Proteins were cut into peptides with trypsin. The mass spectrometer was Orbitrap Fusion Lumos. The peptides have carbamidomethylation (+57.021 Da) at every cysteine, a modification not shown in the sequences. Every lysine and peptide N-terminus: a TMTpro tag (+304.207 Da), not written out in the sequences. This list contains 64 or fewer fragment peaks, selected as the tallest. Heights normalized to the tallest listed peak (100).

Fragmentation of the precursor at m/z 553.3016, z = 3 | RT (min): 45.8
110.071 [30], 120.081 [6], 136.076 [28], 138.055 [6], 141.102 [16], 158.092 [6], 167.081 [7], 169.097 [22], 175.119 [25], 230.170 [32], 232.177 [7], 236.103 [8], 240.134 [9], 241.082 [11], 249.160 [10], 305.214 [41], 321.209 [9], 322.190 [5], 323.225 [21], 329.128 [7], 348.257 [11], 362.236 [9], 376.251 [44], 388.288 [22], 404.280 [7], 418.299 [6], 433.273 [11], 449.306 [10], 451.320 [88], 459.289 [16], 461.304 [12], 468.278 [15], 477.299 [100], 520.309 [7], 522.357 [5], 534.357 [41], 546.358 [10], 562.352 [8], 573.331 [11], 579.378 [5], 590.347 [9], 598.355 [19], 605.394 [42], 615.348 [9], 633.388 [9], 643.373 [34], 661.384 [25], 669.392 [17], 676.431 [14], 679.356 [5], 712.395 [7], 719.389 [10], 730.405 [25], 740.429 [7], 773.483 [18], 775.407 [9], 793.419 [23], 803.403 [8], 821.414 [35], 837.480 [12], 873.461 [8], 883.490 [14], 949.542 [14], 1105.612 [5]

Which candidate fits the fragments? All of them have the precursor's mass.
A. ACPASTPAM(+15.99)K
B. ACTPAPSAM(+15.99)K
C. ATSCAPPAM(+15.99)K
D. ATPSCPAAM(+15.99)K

D, peptide ATPSCPAAM(+15.99)K.

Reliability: high
Ion assignments: 451.320: y1; 598.355: y2; 669.392: y3; 740.429: y4; 837.480: y5; 376.251: b1; 477.299: b2; 661.384: b4; 821.414: b5; 534.357: y2-CH4SO; 605.394: y3-CH4SO; 676.431: y4-CH4SO; 773.483: y5-CH4SO; 459.289: b2-H2O; 643.373: b4-H2O; 803.403: b5-H2O; 348.257: a1; 449.306: a2; 546.358: a3; 633.388: a4; 793.419: a5; 240.134: int PAA; 329.128: int CPA; 305.214: whole tag